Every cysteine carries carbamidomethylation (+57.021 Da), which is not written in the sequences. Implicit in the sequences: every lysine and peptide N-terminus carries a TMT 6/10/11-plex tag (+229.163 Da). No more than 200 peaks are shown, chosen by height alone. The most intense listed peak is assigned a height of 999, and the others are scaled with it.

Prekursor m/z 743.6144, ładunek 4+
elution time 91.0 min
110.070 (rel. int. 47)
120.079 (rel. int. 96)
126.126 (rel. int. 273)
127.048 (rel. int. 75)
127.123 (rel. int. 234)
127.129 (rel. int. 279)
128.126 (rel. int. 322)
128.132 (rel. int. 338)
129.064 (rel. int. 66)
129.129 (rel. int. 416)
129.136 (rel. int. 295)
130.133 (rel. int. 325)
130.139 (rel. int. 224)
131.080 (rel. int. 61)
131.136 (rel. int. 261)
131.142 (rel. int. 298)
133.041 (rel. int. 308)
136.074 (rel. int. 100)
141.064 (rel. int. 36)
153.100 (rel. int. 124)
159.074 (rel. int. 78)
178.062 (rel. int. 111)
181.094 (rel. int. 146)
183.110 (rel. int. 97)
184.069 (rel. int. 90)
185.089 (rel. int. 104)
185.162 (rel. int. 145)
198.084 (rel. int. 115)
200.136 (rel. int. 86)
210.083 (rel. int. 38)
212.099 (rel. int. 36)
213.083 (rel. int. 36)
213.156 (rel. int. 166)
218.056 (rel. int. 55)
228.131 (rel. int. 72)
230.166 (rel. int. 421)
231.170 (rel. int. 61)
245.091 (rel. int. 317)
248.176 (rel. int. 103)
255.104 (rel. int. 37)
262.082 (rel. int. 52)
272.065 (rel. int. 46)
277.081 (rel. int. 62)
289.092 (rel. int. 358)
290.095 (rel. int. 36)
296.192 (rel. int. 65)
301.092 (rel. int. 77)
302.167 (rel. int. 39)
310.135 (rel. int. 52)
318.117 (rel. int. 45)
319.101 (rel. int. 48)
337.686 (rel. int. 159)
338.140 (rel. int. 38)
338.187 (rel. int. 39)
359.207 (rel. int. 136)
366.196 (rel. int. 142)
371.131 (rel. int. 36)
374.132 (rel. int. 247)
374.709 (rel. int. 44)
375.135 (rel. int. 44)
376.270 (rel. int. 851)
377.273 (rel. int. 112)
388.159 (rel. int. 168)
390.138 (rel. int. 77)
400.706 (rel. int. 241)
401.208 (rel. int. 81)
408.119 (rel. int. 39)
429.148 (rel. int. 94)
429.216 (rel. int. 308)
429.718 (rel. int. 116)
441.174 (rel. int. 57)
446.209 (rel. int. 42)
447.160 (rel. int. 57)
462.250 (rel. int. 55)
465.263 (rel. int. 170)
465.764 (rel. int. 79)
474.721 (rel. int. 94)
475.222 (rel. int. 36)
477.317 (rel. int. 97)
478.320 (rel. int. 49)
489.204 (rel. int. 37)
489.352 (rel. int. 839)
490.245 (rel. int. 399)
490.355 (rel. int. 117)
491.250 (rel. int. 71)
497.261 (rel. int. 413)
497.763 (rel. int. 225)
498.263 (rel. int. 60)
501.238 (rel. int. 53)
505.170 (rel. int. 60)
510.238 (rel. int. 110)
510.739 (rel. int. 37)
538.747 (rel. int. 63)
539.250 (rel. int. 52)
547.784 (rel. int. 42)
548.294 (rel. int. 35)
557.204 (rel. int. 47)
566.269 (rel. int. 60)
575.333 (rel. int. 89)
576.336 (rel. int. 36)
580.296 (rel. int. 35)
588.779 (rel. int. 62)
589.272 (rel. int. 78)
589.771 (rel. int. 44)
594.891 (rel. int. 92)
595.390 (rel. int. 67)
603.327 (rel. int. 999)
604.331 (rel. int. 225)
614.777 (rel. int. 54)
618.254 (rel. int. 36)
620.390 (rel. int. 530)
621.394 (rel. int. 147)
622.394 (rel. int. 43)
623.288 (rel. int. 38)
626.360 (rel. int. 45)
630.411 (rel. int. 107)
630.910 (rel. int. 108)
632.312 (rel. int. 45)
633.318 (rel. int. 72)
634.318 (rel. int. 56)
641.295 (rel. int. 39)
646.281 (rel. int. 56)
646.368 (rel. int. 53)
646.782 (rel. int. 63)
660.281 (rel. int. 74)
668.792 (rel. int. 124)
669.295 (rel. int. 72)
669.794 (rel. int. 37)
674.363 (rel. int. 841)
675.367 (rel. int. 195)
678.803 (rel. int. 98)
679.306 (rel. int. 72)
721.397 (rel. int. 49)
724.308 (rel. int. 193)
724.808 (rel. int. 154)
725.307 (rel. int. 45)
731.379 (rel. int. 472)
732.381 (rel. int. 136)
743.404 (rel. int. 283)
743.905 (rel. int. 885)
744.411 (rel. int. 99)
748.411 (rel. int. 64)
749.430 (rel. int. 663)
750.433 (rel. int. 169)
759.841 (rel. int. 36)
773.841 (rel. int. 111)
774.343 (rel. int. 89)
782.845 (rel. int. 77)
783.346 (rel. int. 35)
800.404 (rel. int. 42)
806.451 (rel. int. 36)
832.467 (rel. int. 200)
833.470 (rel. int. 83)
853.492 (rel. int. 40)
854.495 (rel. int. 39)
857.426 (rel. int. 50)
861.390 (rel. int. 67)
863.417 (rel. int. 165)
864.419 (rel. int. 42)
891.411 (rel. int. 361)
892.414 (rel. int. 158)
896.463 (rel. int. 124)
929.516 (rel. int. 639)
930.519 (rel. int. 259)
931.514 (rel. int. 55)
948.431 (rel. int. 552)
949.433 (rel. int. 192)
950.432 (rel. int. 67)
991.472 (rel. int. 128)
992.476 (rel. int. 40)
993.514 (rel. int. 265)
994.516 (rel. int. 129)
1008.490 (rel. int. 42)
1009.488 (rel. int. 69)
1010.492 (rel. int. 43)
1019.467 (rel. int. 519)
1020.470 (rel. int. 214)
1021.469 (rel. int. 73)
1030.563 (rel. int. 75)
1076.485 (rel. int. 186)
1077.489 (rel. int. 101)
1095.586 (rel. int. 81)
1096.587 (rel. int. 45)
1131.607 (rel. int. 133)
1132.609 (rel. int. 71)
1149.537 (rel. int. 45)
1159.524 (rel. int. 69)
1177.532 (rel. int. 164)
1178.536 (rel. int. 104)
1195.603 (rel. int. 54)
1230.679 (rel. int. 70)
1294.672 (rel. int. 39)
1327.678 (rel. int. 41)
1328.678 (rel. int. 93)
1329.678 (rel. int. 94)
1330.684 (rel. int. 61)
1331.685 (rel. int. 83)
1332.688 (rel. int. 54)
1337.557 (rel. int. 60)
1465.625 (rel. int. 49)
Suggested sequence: EMLAGCGAGTCQVIVTTPM[Oxidation]EMLK 99%
Mods: oxidation on M19 | Intensity explained: 71% | Protein match: Mitochondrial glutamate carrier 1 (Slc25a22, Q9D6M3) | Location: 106-128 | Taxon: Mus musculus | Stretches of unproven order: V13-I14
Assigned peaks: tag reporter = 126.126, tag reporter = 127.123, tag reporter = 127.129, tag reporter = 128.126, tag reporter = 128.132, internal-AG = 129.064, tag reporter = 129.129, tag reporter = 129.136, tag reporter = 130.133, tag reporter = 130.139, internal-GT-CO = 131.080, tag reporter = 131.136, tag reporter = 131.142, immonium C(cam) = 133.041, internal-GT-H2O = 141.064, internal-GT = 159.074, internal-VI-CO = 185.162, internal-QV-CO = 200.136, internal-VI = 213.156, internal-GC = 218.056, internal-QV = 228.131, tag ion = 230.166, tag ion M+1 = 231.170, internal-PM[Oxidation] = 245.091, internal-TC = 262.082, internal-M[Oxidation]E = 277.081, internal-CQ = 289.092, internal-CQ M+1 = 290.095, internal-GTC-H2O = 301.092, internal-VTT = 302.167, internal-GTC = 319.101, b1 = 359.207, internal-PM[Oxidation]E = 374.132, internal-PM[Oxidation]E M+1 = 375.135, y1 = 376.270, y1 M+1 = 377.273, internal-CQV = 388.159, internal-TCQ = 390.138, internal-M[Oxidation]EM = 408.119, internal-GTCQ = 447.160, a2 = 462.250, y6-CH4SO 2+ = 465.263, y6-CH4SO 2+ M+1 = 465.764, internal-TCQV = 489.204, y2 = 489.352, b2 = 490.245, y2 M+1 = 490.355, b2 M+1 = 491.250, y6 2+ = 497.261, y6 2+ M+1 = 497.763, y6 2+ M+2 = 498.263, internal-CQVI = 501.238, internal-PM[Oxidation]EM = 505.170, y7 2+ = 547.784, a3 = 575.333, a3 M+1 = 576.336, b3 = 603.327, b3 M+1 = 604.331, internal-PM[Oxidation]EML = 618.254, y3 = 620.390, y3 M+1 = 621.394, y3 M+2 = 622.394, a4 = 646.368, b4 = 674.363, b4 M+1 = 675.367, b5 = 731.379, b5 M+1 = 732.381, y4 = 749.430, y4 M+1 = 750.433, y5-CH4SO = 832.467, y5-CH4SO M+1 = 833.470, a6 = 863.417, a6 M+1 = 864.419, b6 = 891.411, b6 M+1 = 892.414, y5 = 896.463, y6-CH4SO = 929.516, y6-CH4SO M+1 = 930.519, b7 = 948.431, b7 M+1 = 949.433, b7 M+2 = 950.432, a8 = 991.472, a8 M+1 = 992.476, y6 = 993.514, y6 M+1 = 994.516, b8 = 1019.467, b8 M+1 = 1020.470, b8 M+2 = 1021.469, y7-CH4SO = 1030.563, b9 = 1076.485, b9 M+1 = 1077.489, y8-CH4SO = 1131.607, y8-CH4SO M+1 = 1132.609, y19 2+ = 1149.537, b10-H2O = 1159.524, b10 = 1177.532, b10 M+1 = 1178.536, y8 = 1195.603, y9-CH4SO = 1230.679, y9 = 1294.672, b11 = 1337.557, b12 = 1465.625

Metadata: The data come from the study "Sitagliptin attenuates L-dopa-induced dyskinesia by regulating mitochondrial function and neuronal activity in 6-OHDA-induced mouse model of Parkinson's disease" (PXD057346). Derived from Mus musculus. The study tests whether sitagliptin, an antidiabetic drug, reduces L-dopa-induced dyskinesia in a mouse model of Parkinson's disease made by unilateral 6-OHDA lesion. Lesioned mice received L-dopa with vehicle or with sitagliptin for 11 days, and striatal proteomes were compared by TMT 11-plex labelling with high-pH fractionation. The sample: run type: fraction series; material: striatum; mixed conditions: vehicle + L-dopa and sitagliptin + L-dopa; fraction: fraction 11. Enzyme used for proteolysis: trypsin. Instrument and fragmentation method: Orbitrap Exploris 240, HCD.